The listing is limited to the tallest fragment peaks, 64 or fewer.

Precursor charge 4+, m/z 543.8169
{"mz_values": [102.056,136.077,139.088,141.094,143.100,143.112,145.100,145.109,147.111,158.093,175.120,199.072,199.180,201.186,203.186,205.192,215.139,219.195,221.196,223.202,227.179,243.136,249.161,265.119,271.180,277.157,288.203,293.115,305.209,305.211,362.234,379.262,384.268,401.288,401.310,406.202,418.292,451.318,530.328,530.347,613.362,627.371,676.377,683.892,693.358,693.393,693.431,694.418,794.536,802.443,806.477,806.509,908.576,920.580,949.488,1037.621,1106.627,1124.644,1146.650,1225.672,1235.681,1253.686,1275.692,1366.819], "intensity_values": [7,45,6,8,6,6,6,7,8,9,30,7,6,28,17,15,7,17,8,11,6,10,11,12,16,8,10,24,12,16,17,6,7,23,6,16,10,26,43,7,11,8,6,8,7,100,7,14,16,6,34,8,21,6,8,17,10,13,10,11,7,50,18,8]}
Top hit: (+304.21)-GK(+304.21)NESELLYELLR (99%)
Molecular formula: C83[13C]14H162N24[15N]2O29
Intensity explained: 59%
Bonds covered: 12 of 12
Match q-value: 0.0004
Species: Felis catus
Neutral mass: 2171.238 Da
Annotation:
m/z 102.06: imm E
m/z 136.08: imm Y
m/z 158.09: y1-NH3
m/z 175.12: y1
m/z 215.14: int. EL-CO
m/z 243.14: int. EL
m/z 249.16: int. LY-CO
m/z 265.12: int. YE-CO
m/z 271.18: y2-NH3
m/z 277.16: int. LY
m/z 288.20: y2
m/z 293.12: int. YE
m/z 305.21: intact tag
m/z 362.23: b1
m/z 401.29: y3
m/z 530.33: y4
m/z 683.89: b7++
m/z 693.39: y5
m/z 794.54: b2
m/z 806.48: y6
m/z 908.58: b3
m/z 1037.62: b4
m/z 1124.64: b5
m/z 1235.68: b6-H2O
m/z 1253.69: b6

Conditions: Sample origin: Felis catus. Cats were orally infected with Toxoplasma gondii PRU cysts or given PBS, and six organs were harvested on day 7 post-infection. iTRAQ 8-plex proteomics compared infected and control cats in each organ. For digestion, trypsin was used. Acquisition was done on TripleTOF 5600.